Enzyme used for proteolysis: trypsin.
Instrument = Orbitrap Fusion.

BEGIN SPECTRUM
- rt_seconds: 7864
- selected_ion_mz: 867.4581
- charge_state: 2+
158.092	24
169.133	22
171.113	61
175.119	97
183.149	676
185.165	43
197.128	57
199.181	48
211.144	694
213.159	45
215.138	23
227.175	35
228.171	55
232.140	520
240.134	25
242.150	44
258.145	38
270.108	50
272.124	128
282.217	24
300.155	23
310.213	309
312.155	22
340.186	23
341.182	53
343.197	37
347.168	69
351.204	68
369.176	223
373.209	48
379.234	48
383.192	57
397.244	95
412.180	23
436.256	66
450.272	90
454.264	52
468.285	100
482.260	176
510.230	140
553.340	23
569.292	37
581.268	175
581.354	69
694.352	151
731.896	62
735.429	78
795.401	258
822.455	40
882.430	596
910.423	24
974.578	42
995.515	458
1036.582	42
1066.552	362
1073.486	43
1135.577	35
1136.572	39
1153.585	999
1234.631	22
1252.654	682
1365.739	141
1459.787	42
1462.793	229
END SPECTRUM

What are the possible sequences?
GDVPIVSALSTLAYDGR
Reliability: 99%

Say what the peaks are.
158.092  y(1)-NH3
169.133  int. VP-CO
175.119  y(1)
183.149  int. PI-CO
185.165  int. IV-CO
197.128  int. VP
211.144  int. PI
213.159  int. IV
215.138  int. TL
232.140  y(2)
240.134  int. VSA-H2O
258.145  int. VSA
272.124  b(3)
310.213  int. VPI
312.155  int. DVP
341.182  a(4)
347.168  y(3)
369.176  b(4)
373.209  int. ALST
397.244  int. PIVS
454.264  a(5)
468.285  int. PIVSA
482.260  b(5)
510.230  y(4)
581.268  y(5)
694.352  y(6)
731.896  y(14)^2
795.401  y(7)
882.430  y(8)
995.515  y(9)
1066.552  y(10)
1135.577  y(11)-H2O
1136.572  y(11)-H2O iso1
1153.585  y(11)
1252.654  y(12)
1365.739  y(13)
1462.793  y(14)